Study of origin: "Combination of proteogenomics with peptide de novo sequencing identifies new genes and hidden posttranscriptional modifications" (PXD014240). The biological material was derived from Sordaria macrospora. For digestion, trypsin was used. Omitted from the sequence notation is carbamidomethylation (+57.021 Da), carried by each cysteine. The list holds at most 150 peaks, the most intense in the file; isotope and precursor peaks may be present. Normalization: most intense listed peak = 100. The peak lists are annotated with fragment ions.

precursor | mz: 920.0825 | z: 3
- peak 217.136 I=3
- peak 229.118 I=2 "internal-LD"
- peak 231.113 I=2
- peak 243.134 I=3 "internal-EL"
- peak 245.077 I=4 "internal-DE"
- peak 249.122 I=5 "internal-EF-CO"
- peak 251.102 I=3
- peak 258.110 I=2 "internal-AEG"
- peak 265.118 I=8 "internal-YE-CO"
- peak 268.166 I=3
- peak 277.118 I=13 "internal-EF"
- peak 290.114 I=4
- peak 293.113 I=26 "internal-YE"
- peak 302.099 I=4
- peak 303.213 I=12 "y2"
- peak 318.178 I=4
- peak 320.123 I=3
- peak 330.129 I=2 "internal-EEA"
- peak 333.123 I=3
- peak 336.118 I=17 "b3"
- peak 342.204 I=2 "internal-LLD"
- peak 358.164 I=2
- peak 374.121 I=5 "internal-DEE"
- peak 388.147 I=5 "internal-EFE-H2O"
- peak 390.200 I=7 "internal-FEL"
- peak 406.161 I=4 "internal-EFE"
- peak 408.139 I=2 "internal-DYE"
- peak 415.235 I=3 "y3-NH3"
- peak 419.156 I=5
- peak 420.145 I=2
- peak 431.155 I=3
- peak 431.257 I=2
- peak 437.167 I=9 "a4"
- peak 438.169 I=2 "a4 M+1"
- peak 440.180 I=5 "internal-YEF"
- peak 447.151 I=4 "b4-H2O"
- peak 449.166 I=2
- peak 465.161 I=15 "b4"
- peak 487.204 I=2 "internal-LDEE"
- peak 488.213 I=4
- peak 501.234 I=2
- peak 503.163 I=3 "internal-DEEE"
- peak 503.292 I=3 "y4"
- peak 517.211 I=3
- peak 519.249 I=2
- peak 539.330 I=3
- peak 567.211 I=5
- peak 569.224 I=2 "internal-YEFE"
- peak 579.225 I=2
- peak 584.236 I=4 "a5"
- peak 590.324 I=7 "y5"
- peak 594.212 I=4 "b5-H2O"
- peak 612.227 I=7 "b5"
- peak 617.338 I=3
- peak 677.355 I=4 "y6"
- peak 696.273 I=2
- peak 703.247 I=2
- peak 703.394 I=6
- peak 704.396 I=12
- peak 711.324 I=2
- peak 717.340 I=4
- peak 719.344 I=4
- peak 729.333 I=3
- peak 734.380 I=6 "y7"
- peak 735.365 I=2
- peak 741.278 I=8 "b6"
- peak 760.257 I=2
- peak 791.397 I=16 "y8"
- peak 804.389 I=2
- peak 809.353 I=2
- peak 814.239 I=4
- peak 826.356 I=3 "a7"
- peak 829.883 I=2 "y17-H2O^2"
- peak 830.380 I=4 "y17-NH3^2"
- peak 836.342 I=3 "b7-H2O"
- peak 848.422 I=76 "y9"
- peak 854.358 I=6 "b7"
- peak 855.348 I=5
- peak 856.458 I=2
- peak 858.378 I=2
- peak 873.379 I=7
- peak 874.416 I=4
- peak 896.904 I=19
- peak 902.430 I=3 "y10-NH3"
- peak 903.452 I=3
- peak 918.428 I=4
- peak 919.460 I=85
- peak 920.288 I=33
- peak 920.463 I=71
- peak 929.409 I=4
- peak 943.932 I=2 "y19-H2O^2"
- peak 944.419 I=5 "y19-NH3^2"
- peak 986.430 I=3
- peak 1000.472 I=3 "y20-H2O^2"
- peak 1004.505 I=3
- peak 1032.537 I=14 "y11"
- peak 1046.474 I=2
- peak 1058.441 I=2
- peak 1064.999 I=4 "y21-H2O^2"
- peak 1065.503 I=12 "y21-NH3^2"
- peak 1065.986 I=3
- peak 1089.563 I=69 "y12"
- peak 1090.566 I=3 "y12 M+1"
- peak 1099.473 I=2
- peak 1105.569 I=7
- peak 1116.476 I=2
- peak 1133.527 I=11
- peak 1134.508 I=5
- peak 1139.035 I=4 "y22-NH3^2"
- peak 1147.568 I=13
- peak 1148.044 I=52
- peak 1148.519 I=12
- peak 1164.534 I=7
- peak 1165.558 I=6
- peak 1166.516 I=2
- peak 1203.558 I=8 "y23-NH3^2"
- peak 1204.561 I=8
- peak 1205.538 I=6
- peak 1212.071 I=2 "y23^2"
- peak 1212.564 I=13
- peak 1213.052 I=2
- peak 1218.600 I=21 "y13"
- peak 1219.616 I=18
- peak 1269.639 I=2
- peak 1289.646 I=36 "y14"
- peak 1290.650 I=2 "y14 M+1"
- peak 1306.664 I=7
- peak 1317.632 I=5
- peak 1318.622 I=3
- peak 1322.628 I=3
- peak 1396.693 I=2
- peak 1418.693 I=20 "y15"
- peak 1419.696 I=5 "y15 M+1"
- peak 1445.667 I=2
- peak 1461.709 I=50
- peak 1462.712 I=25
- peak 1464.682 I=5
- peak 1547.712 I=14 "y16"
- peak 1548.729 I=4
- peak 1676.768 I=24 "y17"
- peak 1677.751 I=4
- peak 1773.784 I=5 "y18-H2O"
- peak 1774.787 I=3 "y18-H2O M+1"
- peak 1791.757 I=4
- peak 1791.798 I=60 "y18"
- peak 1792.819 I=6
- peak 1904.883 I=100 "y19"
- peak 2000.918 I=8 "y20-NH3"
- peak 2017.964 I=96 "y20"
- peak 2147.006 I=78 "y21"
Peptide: GDYEFELLDEEEAEGLAGGGSSAEKR
Confidence in the match: 0.99
Could also be: n/a
Modifications: none | Calculated mass: 2757.2253 Da | Explained intensity: 58% | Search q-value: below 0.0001 | Precursor neutral mass: 2757.226 Da